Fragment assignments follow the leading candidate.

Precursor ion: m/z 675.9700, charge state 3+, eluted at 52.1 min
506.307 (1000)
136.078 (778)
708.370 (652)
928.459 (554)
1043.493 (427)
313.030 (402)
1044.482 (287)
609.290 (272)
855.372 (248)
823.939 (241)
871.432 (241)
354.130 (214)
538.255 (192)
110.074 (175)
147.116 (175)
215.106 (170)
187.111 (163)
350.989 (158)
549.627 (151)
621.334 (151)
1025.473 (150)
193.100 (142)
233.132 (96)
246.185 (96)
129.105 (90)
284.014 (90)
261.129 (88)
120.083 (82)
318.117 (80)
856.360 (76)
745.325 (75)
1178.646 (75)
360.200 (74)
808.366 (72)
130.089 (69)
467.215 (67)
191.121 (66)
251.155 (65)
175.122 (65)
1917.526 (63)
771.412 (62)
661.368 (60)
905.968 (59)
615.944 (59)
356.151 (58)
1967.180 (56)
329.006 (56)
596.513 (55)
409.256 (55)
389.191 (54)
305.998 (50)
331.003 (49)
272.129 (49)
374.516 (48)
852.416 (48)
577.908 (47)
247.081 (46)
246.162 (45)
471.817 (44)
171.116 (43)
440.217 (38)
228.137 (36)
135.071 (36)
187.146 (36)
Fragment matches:
  110.074 immonium H
  129.105 y(1)-H2O
  130.089 y(1)-NH3
  136.078 immonium Y
  147.116 y(1)
  233.132 int. PY-CO
  246.185 y(2)
  247.081 int. MD
  251.155 int. HL
  261.129 int. PY
  318.117 int. AMD
  360.200 int. PYV
  409.256 y(3)
  506.307 y(4)
  621.334 y(5)
  708.370 y(6)
  871.432 y(7)
  928.459 y(8)
  1025.473 y(9)-NH3
Peptide: [+43.0058]-C[+57.0215]AHLAAMDANGYSDPYVK [0.90]
Mods: carbamylation on the N-terminus and carbamidomethylation on C1
Chemical formula: C86H128N24O29S2
Precursor mass error: +8.0 ppm
Bond coverage: 8 of 17
Protein match: Double C2-like domain-containing protein beta (DOC2B, Q14184)
Residues: 290-307

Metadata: Sample: Homo sapiens. The digesting enzyme was trypsin. The spectra were recorded with HCD fragmentation.